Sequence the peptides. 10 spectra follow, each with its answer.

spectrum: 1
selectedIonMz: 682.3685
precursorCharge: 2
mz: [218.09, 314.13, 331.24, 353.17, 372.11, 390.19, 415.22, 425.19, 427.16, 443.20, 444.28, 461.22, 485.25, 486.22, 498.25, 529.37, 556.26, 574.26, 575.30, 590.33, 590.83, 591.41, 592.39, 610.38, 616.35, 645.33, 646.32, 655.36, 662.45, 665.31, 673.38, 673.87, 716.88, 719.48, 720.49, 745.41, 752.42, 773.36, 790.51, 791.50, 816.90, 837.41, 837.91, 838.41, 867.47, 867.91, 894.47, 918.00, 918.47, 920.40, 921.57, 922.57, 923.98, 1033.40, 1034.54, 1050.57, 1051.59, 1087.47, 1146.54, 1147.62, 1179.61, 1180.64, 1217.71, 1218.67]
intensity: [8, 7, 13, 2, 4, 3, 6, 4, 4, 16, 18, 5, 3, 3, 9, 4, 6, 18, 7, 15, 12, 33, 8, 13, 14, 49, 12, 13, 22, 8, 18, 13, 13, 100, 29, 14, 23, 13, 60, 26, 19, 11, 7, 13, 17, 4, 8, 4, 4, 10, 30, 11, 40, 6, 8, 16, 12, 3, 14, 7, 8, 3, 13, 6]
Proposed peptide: LAEEMAGAFLLAK (secure)
PTMs: none
Molecular formula: C62H102N14O18S
Theoretical neutral mass: 1362.7217 Da
Precursor error: +0.5 ppm
Bonds covered: 11 of 12
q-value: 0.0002
Assigned peaks: 719.48 -> y7, 790.51 -> y8, 645.33 -> b6, 591.41 -> y5, 921.57 -> y9, 720.49 -> y7 isotope, 791.50 -> y8 isotope, 662.45 -> y6, 574.26 -> b5, 673.38 -> p-H2O 2+, 444.28 -> y4, 443.20 -> b4, 1050.57 -> y10, 590.33 -> y11 2+, 745.41 -> a8, 1146.54 -> b11, 331.24 -> y3, 1217.71 -> b12, 773.36 -> b8, 646.32 -> b6 isotope, 1051.59 -> y10 isotope, 922.57 -> y9 isotope, 920.40 -> b9, 1179.61 -> y11, 592.39 -> y5 isotope, 218.09 -> y2, 314.13 -> b3, 575.30 -> b5 isotope, 1147.62 -> b11 isotope, 1033.40 -> b10, 415.22 -> a4, 1218.67 -> b12 isotope, 556.26 -> b5-H2O, 461.22 -> y9 2+, 425.19 -> b4-H2O, 1180.64 -> y11 isotope

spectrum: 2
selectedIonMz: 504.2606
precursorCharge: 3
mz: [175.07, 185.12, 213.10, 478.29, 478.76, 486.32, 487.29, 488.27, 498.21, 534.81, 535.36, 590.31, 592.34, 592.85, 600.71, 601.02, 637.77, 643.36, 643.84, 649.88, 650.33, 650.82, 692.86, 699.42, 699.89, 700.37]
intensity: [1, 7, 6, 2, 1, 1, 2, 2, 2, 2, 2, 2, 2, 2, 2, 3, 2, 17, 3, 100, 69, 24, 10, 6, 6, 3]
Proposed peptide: IVDDLDAAMAHIAR (probable)
PTMs: none
Molecular formula: C64H107N19O21S
Theoretical neutral mass: 1509.7610 Da
Precursor error: -0.7 ppm
Bonds covered: 3 of 13
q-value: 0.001
Assigned peaks: 649.88 -> y12 2+, 643.36 -> a6, 185.12 -> a2, 213.10 -> b2, 699.42 -> y13 2+, 592.34 -> y11 2+

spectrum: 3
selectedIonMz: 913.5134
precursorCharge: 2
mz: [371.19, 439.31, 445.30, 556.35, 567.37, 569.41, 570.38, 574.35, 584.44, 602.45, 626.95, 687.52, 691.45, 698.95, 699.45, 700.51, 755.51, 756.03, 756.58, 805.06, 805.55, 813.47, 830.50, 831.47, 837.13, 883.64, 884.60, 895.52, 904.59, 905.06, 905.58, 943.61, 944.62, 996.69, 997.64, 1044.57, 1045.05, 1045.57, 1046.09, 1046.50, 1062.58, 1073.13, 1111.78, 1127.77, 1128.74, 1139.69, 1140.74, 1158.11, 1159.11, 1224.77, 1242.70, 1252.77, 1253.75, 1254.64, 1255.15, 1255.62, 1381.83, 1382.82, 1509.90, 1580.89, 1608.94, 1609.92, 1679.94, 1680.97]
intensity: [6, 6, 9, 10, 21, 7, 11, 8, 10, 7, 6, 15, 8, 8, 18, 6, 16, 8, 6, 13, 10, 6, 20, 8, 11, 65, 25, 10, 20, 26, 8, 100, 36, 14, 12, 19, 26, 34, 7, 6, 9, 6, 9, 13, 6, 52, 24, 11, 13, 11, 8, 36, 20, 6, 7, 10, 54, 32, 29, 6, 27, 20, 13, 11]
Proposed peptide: ISNIRDMLPVLEQVAK (secure)
PTMs: none
Molecular formula: C80H140N22O24S
Theoretical neutral mass: 1825.0132 Da
Precursor error: -0.5 ppm
Bonds covered: 10 of 15
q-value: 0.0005
Assigned peaks: 943.61 -> b8, 883.64 -> y8, 1381.83 -> b12, 1139.69 -> b10, 944.62 -> b8 isotope, 1252.77 -> b11, 1382.82 -> b12 isotope, 1509.90 -> b13, 1608.94 -> b14, 884.60 -> y8 isotope, 1140.74 -> b10 isotope, 567.37 -> b5-NH3, 904.59 -> p-H2O 2+, 1253.75 -> b11 isotope, 830.50 -> b7, 1609.92 -> b14 isotope, 699.45 -> b6, 755.51 -> b13 2+, 687.52 -> y6, 996.69 -> y9, 1127.77 -> y10, 1679.94 -> b15, 1224.77 -> y11-H2O or a11, 1680.97 -> b15 isotope, 570.38 -> b10 2+, 556.35 -> y5-H2O or a5, 584.44 -> b5, 445.30 -> y4, 1242.70 -> y11, 831.47 -> b7 isotope, 574.35 -> y5, 1580.89 -> a14, 626.95 -> b11 2+, 813.47 -> b7-NH3, 1128.74 -> y10 isotope, 700.51 -> b6 isotope

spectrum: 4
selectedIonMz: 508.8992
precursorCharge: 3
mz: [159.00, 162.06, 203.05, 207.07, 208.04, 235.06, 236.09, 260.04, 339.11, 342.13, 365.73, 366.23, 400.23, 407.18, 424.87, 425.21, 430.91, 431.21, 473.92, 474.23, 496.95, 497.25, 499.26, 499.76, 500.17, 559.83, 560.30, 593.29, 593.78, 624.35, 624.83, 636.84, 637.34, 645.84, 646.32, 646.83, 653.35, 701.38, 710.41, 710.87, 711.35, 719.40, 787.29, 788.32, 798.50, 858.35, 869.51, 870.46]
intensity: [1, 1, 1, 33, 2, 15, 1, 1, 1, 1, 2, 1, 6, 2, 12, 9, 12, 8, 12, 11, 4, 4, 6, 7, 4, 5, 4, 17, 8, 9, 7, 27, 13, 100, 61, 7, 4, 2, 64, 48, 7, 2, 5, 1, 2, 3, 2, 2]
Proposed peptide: SFPHAGRHEVEGDS (probable)
PTMs: none
Molecular formula: C64H93N21O23
Theoretical neutral mass: 1523.6753 Da
Precursor error: +0.3 ppm
Bonds covered: 4 of 13
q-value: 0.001
Assigned peaks: 645.84 -> y12 2+, 710.41 -> b13 2+, 207.07 -> a2, 636.84 -> y12-H2O 2+, 235.06 -> b2, 430.91 -> y12 3+, 473.92 -> b13 3+ or y13-H2O 3+, 624.35 -> b11 2+, 425.21 -> y12-H2O 3+ or y12-NH3 3+, 559.83 -> b10 2+

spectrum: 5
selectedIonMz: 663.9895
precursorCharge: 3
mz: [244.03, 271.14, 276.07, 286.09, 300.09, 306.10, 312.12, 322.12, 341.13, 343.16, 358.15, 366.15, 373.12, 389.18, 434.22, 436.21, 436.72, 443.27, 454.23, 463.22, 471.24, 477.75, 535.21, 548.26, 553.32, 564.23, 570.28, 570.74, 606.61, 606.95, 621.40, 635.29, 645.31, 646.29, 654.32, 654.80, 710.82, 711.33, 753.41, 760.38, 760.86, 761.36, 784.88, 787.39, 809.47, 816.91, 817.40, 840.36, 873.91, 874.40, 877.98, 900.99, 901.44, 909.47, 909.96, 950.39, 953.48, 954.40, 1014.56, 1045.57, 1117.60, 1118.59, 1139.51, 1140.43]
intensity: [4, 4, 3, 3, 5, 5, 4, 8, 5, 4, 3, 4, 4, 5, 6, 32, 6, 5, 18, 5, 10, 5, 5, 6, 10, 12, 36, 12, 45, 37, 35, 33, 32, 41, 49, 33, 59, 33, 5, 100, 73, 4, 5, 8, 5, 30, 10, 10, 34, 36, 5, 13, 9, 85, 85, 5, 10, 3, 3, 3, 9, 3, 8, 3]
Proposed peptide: TAANLVEAFHGESM(+15.99)ANRR (probable)
PTMs: oxidation on M14
Molecular formula: C82H132N28O28S
Theoretical neutral mass: 1988.9487 Da
Precursor error: -1.0 ppm
Bonds covered: 6 of 17
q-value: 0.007
Assigned peaks: 760.38 -> y13 2+, 909.47 -> y16 2+, 710.82 -> y12 2+, 646.29 -> y11 2+, 606.95 -> y16 3+, 570.28 -> b6, 874.40 -> y15 2+, 645.31 -> y5-H2O, 816.91 -> y14 2+, 454.23 -> b5-NH3, 471.24 -> b5, 553.32 -> b6-NH3, 753.41 -> b8-NH3, 341.13 -> b4-NH3, 244.03 -> b3, 358.15 -> b4

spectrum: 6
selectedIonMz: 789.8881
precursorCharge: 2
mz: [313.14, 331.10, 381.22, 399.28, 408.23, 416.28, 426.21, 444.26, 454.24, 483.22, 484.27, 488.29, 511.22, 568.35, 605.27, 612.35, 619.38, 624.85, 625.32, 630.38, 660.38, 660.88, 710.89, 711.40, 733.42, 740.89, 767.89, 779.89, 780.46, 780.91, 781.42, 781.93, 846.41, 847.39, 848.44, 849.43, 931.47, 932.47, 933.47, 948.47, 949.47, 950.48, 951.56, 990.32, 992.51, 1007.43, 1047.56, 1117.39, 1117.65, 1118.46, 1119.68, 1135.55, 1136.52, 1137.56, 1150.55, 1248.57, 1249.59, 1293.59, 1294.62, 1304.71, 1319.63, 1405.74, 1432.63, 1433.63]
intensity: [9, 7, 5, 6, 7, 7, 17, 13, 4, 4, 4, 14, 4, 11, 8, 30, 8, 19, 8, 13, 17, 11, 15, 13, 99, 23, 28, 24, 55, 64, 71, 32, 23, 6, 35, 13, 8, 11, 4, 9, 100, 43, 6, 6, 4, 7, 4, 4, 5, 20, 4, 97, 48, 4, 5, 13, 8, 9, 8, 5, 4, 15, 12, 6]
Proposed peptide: TGTALWTDNMGRGAK (secure)
PTMs: none
Molecular formula: C66H107N21O22S
Theoretical neutral mass: 1577.7620 Da
Precursor error: -0.2 ppm
Bonds covered: 11 of 14
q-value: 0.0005
Assigned peaks: 949.47 -> y9, 733.42 -> y7, 1135.55 -> y10, 780.91 -> p-H2O 2+, 1136.52 -> y10 isotope, 950.48 -> y9 isotope, 848.44 -> y8, 612.35 -> b6-H2O, 846.41 -> b8, 1118.46 -> y10-NH3, 624.85 -> y11 2+, 426.21 -> b5-H2O, 660.38 -> y12 2+, 710.89 -> y13 2+, 488.29 -> y5, 630.38 -> b6, 444.26 -> b5, 849.43 -> y8 isotope, 1248.57 -> y11, 1432.63 -> b14, 932.47 -> y9-NH3 or a9, 568.35 -> y10 2+, 313.14 -> b4-H2O, 931.47 -> y9-H2O, 1249.59 -> y11 isotope, 619.38 -> y6, 331.10 -> b4, 416.28 -> a5, 847.39 -> b8 isotope, 1433.63 -> b14 isotope, 1117.65 -> y10-H2O, 1304.71 -> b12, 1319.63 -> y12

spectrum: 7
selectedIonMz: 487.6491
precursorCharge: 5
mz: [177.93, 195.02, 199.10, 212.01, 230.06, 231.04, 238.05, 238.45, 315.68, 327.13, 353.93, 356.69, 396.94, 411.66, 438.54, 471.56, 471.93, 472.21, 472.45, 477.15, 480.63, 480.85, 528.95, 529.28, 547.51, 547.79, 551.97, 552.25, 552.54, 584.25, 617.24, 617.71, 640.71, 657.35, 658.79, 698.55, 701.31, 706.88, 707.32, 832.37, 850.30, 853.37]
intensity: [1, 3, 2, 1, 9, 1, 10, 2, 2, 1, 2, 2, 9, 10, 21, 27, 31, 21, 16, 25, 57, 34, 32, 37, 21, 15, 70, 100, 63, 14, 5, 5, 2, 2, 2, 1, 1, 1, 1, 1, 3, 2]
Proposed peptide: TQERDGYTAVQVSTGERRPQR (probable)
PTMs: none
Molecular formula: C99H164N36O36
Theoretical neutral mass: 2433.2109 Da
Precursor error: -0.7 ppm
Bonds covered: 5 of 20
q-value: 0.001
Assigned peaks: 552.25 -> b10-H2O 2+, 529.28 -> y14 3+, 471.93 -> y12 3+, 438.54 -> y11 3+, 584.25 -> y10-H2O 2+, 230.06 -> b2, 850.30 -> b7, 640.71 -> y17 3+, 657.35 -> y11 2+

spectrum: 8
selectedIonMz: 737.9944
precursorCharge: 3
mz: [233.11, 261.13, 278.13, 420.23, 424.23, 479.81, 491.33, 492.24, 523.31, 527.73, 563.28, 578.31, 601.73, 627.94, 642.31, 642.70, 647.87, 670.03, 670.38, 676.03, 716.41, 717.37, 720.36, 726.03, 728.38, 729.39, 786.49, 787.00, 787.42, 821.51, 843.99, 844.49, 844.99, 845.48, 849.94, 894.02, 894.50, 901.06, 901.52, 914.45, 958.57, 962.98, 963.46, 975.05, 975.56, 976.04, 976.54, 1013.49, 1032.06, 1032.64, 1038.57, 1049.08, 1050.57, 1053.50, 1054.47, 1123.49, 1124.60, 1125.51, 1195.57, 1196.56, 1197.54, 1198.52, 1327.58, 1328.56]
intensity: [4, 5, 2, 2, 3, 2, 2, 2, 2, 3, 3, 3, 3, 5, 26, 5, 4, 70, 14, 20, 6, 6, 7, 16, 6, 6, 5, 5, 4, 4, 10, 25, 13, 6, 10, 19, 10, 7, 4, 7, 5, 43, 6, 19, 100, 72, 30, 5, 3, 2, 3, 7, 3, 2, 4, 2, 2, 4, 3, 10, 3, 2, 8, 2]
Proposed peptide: ADTPEGYALSC(+57.02)LDFDAMAHK (probable)
PTMs: carbamidomethylation on C11
Molecular formula: C95H142N24O33S2
Theoretical neutral mass: 2210.9613 Da
Precursor error: +0.1 ppm
Bonds covered: 6 of 19
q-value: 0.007
Assigned peaks: 670.03 -> y18-H2O 3+, 962.98 -> y17 2+, 642.31 -> y17 3+, 676.03 -> y18 3+, 849.94 -> y15 2+, 914.45 -> y16 2+, 1013.49 -> y18 2+, 821.51 -> y14 2+, 647.87 -> y11 2+

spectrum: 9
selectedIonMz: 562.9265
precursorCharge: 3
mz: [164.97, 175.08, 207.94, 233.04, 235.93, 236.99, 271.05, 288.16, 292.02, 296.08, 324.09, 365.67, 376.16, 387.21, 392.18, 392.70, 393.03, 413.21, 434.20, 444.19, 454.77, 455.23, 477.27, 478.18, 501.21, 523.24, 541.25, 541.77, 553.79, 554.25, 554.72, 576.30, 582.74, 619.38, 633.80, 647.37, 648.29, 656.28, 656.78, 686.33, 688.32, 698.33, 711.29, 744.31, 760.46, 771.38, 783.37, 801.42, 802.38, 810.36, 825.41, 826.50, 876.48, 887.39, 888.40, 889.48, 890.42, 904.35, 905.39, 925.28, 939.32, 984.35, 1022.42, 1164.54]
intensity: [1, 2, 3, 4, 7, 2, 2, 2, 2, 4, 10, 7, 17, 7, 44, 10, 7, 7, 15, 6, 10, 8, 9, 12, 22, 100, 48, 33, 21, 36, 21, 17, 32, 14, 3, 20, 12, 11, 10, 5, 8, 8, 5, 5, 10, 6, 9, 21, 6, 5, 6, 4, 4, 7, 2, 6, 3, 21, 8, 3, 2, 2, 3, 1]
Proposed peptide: AGYPHYTNPYFSNR (probable)
PTMs: none
Molecular formula: C78H103N21O22
Theoretical neutral mass: 1685.7587 Da
Precursor error: -0.6 ppm
Bonds covered: 6 of 13
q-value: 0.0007
Assigned peaks: 523.24 -> y4, 392.18 -> y6 2+, 582.74 -> b10 2+, 501.21 -> b9 2+, 904.35 -> b8, 647.37 -> b11-H2O 2+, 376.16 -> y3, 656.28 -> b11 2+, 783.37 -> y6, 698.33 -> y11 2+, 905.39 -> b8 isotope, 887.39 -> b8-NH3, 686.33 -> y5, 271.05 -> y2-H2O, 175.08 -> y1, 888.40 -> b8-NH3 isotope, 292.02 -> b3, 1164.54 -> b10

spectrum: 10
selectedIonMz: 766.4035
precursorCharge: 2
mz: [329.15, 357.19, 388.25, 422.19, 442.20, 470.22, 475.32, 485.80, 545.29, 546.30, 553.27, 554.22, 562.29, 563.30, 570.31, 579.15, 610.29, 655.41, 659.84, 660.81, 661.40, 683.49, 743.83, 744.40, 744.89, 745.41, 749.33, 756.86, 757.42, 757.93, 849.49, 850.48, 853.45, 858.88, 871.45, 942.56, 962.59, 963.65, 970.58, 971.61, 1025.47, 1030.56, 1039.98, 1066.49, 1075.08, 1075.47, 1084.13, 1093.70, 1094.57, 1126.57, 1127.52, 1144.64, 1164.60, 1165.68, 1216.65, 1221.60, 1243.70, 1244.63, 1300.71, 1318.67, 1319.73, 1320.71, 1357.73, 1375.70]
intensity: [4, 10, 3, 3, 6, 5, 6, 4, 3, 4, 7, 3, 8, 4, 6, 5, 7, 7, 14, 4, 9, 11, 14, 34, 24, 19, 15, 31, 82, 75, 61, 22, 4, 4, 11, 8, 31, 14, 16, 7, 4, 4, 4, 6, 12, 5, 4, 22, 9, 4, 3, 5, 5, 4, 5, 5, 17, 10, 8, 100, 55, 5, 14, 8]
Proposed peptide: GRPGAMISTVSSVGGR (secure)
PTMs: none
Molecular formula: C62H110N22O21S
Theoretical neutral mass: 1530.7937 Da
Precursor error: -0.8 ppm
Bonds covered: 12 of 15
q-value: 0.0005
Assigned peaks: 1318.67 -> y14, 757.42 -> p-H2O 2+, 849.49 -> y9, 1319.73 -> y14 isotope, 962.59 -> y10, 850.48 -> y9 isotope, 1093.70 -> y11, 1243.70 -> b13, 970.58 -> b10, 1357.73 -> b15, 963.65 -> y10 isotope, 659.84 -> y14 2+, 871.45 -> b9, 683.49 -> b7, 1244.63 -> b13 isotope, 661.40 -> y7, 1094.57 -> y11 isotope, 942.56 -> a10, 562.29 -> y6, 971.61 -> b10 isotope, 553.27 -> b6-NH3, 655.41 -> a7, 570.31 -> b6, 475.32 -> y5, 1164.60 -> y12, 1221.60 -> y13, 1144.64 -> b12, 1126.57 -> b12-H2O, 853.45 -> b9-H2O, 563.30 -> y6 isotope, 1165.68 -> y12 isotope, 422.19 -> b5-NH3, 388.25 -> y4, 545.29 -> y6-NH3, 554.22 -> b6-NH3 isotope

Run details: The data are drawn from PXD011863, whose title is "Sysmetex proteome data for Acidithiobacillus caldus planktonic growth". The material is from Acidithiobacillus caldus. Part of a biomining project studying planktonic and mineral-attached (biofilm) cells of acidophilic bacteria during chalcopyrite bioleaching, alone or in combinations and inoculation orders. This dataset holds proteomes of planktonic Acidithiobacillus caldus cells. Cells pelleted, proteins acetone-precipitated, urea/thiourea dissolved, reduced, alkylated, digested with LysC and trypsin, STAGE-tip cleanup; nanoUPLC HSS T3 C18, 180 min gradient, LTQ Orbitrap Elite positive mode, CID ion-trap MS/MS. Proteolysis was carried out with trypsin. Acquisition instrument: LTQ Orbitrap Elite. Fragment m/z values are accurate only to about 0.5.